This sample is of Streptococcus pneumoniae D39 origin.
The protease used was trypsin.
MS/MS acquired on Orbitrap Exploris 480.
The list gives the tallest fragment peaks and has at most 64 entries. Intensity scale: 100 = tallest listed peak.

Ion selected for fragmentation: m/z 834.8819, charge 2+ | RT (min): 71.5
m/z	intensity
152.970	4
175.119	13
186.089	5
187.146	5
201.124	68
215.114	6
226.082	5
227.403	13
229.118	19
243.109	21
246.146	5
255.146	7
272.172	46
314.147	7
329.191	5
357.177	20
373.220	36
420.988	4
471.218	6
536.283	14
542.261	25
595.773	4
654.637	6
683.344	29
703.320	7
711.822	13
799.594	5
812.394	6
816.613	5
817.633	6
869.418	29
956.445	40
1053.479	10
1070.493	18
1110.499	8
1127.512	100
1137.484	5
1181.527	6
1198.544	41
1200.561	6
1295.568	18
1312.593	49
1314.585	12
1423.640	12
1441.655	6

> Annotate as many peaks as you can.
1127.512 y10, 201.124 a2, 1312.593 y12, 272.172 y2, 1198.544 y11, 956.445 y8, 373.220 y3, 683.344 y5, 869.418 y7, 542.261 b5, 243.109 int(QN), 357.177 b3, 229.118 b2, 1295.568 y12-NH3, 1070.493 y9, 536.283 y4, 711.822 y13-H2O++, 175.119 y1, 255.146 y2-NH3, 314.147 int(QNA), 471.218 b4, 812.394 y6, 215.114 int(QN-CO), 1181.527 y11-NH3, 186.089 int(NA)

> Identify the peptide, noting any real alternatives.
{"DIQNAGNSGEFYTPR": "99%"}